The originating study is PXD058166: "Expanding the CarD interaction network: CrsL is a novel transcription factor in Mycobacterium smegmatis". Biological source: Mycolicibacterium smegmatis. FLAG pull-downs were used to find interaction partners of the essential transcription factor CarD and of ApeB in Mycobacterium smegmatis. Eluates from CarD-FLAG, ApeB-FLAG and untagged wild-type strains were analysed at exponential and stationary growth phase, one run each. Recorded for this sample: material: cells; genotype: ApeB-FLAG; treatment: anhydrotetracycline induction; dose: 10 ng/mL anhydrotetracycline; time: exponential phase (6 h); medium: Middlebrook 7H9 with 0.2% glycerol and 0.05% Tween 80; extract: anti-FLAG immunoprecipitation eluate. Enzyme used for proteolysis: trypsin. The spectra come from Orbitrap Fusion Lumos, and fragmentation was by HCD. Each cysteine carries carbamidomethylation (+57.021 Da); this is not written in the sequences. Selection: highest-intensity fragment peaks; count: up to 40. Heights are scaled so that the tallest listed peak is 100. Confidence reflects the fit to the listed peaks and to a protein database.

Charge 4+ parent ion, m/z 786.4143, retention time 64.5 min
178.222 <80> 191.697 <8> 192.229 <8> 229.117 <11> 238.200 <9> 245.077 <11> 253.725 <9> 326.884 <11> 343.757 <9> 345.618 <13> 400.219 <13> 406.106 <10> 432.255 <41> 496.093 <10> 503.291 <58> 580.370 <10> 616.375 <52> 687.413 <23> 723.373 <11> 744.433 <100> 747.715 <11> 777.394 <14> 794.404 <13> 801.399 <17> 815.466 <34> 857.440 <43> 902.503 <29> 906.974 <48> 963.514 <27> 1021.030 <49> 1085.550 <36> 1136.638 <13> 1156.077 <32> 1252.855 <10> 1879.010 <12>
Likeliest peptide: DFDSLGQLKRPDEVLVLDEASAGALASGLR
ID confidence: high, 90%
Mods: none
Molecular formula: C136H224N38O47
Error: -0.8 ppm
Matched intensity: 68%
Species: Mycolicibacterium smegmatis
Observed mass: 3141.628 Da
Stretches of unproven order: D1-L15, S27-R30
Marked peaks: 744.433 is y8; 503.291 is y5; 616.375 is y6; 1021.030 is b18(2+); 906.974 is b16(2+); 857.440 is b15(2+); 432.255 is y4; 1085.550 is b19(2+); 815.466 is y9; 1156.077 is b21-NH3(2+); 902.503 is y10; 963.514 is b17(2+); 687.413 is y7; 229.117 is internal EV; 245.077 is internal DE; 747.715 is b20(3+)